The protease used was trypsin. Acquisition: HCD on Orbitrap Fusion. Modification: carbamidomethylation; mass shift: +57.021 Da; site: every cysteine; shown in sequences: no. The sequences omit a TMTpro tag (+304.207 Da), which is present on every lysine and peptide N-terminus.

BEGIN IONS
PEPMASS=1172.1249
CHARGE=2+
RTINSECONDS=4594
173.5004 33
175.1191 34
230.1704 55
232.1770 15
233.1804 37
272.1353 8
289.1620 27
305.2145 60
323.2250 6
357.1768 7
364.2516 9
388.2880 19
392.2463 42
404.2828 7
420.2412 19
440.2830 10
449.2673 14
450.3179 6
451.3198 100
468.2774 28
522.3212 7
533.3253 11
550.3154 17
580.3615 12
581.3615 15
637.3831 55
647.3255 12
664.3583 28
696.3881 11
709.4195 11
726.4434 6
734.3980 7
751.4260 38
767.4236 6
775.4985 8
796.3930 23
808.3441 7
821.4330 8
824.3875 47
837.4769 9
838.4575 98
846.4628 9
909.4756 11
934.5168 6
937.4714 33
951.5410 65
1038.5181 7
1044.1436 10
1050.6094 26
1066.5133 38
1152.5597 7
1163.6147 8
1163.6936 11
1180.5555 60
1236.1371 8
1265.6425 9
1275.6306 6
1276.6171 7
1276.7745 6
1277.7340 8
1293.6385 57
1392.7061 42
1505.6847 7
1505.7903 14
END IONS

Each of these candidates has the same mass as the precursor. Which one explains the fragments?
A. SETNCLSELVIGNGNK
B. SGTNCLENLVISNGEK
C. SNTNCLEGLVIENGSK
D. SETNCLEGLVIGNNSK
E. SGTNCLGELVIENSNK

B
Matched b and y fragment ions: 2 for A, 20 for B, 11 for C, 2 for D and 7 for E.

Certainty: 99%
Marked peaks:
- tag ion, 305.2145
- internal LEN, 357.1768
- a1+, 364.2516
- b1+, 392.2463
- internal NLVI, 440.2830
- b2+, 449.2673
- y1+, 451.3198
- a3+, 522.3212
- b3+, 550.3154
- y2+, 580.3615
- y3+, 637.3831
- b4-NH3+, 647.3255
- b4+, 664.3583
- y4-NH3+, 734.3980
- y4+, 751.4260
- a5+, 796.3930
- y5-NH3+, 821.4330
- b5+, 824.3875
- y5+, 838.4575
- a6+, 909.4756
- y6-NH3+, 934.5168
- b6+, 937.4714
- y6+, 951.5410
- a7+, 1038.5181
- y7+, 1050.6094
- b7+, 1066.5133
- a8+, 1152.5597
- p-NH3++, 1163.6147
- y8+, 1163.6936
- b8+, 1180.5555
- a9+, 1265.6425
- b9-H2O+, 1275.6306
- b9-NH3+, 1276.6171
- y9+, 1277.7340
- b9+, 1293.6385
- b10+, 1392.7061
- b11+, 1505.7903